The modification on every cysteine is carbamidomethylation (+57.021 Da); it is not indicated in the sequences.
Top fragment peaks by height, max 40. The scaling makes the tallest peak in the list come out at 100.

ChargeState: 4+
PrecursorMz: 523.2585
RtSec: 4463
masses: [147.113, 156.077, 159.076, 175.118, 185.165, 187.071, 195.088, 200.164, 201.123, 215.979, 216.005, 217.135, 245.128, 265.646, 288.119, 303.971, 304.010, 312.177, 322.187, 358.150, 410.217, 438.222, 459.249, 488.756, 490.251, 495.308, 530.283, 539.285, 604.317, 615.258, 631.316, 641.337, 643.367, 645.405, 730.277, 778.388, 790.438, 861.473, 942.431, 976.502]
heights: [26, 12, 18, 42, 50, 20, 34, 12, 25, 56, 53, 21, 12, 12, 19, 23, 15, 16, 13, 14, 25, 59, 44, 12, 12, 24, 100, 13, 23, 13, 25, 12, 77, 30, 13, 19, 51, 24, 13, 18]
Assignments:
mz,ion
175.12,y1
312.18,y2
459.25,y3
530.28,y4
265.65,y4 2+
643.37,y5
322.19,y5 2+
790.44,y6
861.47,y7
976.50,y8
488.76,y8 2+
539.29,y9 2+
641.34,b6
942.43,b9
185.17,a2
159.08,GE-CO internal
187.07,GE internal
195.09,GH internal
288.12,DAT internal
358.15,GHY internal
Hits:
1. VIGHYAGEDATDAFLAFHR - 99%
Modified residues: none; Calculated monoisotopic mass: 2089.0017 Da; Precursor error: +1.5 ppm; Share of listed intensity explained: 55%; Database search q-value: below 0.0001; Protein: Acyl-CoA 6-desaturase (FADS2, A4FV48); Residues the ladder does not order: V1-A6, G7-D9

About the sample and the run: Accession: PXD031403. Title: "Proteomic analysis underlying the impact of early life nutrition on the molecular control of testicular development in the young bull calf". This one is from Bos taurus. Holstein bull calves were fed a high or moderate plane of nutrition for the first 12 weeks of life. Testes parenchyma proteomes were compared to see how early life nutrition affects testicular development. The sample: material: testes parenchyma. Enzyme: trypsin. Fragmentation was carried out by HCD, with Q Exactive as the instrument.